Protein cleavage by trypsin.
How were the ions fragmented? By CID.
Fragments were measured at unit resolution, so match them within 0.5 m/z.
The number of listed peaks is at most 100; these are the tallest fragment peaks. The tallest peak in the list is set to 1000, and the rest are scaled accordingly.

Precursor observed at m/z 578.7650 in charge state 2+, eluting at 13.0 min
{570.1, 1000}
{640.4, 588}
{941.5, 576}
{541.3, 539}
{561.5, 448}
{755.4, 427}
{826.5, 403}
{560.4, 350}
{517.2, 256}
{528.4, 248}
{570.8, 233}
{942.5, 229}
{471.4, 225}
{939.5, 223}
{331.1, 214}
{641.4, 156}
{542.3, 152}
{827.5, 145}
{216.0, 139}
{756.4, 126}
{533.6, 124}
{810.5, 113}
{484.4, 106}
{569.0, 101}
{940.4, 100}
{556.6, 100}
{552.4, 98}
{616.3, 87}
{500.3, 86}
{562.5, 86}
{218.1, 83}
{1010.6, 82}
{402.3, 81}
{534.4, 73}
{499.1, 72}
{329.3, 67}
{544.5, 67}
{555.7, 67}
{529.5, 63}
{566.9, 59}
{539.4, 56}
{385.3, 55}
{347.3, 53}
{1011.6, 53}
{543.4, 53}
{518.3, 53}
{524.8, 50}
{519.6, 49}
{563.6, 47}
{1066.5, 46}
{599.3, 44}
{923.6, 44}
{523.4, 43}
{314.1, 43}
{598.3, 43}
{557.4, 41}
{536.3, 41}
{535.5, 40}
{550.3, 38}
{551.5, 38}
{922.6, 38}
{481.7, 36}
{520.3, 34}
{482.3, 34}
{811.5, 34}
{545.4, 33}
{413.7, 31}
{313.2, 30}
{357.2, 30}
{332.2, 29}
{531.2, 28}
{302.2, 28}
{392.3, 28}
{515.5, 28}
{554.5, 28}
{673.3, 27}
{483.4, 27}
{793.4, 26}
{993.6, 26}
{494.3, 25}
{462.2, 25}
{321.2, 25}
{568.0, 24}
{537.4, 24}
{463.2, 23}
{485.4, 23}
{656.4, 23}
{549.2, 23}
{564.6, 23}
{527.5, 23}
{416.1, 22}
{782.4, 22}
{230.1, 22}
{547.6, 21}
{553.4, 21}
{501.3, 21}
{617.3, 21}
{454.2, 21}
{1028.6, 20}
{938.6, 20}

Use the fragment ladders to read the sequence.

The 2+ precursor at m/z 578.7650 corresponds to a neutral mass of 1155.515 Da.

From the C-terminus, the y series, with water plus one proton (19.018) as its origin:
y2 218.1: +199.1 = perhaps A + K/Q (order unknown)
y3 347.3: +129.2 = E
y4 484.4: +137.1 = H
y5 541.3: +56.9 = G
y6 640.4: +99.1 = V
y7 755.4: +115.0 = D
y8 826.5: +71.1 = A
y9 941.5: +115.0 = D
Remainder from the last y ion to MH+: 215.0 = perhaps K/Q + S, or N + T (order unknown)

b ladder, starting at 1.007 for a proton, read from the N-terminus:
b2 216.0: +215.0 = perhaps K/Q + S, or N + T (order unknown)
b3 331.1: +115.1 = D
b4 402.3: +71.2 = A
b5 517.2: +114.9 = D
b6 616.3: +99.1 = V
b7 673.3: +57.0 = G
b8 810.5: +137.2 = H
b9 939.5: +129.0 = E
b10 1010.6: +71.1 = A
From the final b ion to the whole peptide (MH+ minus water): 127.9 = K/Q

Combined: {215.0}DADVGHEA(K/Q). These steps give only the mass of each gap.

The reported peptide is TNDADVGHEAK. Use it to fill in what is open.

TN accounts for the 215.0 gap (calc. 215.091).
Whole peptide: calculated 1155.516 Da, measured 1155.515.

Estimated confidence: very high, 99%
Peak labels: b2 = 216.0, y2 = 218.1, b3-H2O = 313.2, b3-NH3 = 314.1, b3 = 331.1, y3 = 347.3, b4-NH3 = 385.3, b4 = 402.3, y9^2 = 471.4, y4 = 484.4, y4 13C = 485.4, b5-NH3 = 500.3, b5-NH3 13C = 501.3, b5 = 517.2, b5 13C = 518.3, y5-H2O = 523.4, y10^2 = 528.4, y5 = 541.3, y5 13C = 542.3, precursor-H2O^2 = 570.1, b6-H2O = 598.3, b6-NH3 = 599.3, b6 = 616.3, b6 13C = 617.3, y6 = 640.4, y6 13C = 641.4, b7 = 673.3, y7 = 755.4, y7 13C = 756.4, a8 = 782.4, b8-NH3 = 793.4, b8 = 810.5, b8 13C = 811.5, y8 = 826.5, y8 13C = 827.5, b9 = 939.5, b9 13C = 940.4, y9 = 941.5, y9 13C = 942.5, b10 = 1010.6, b10 13C = 1011.6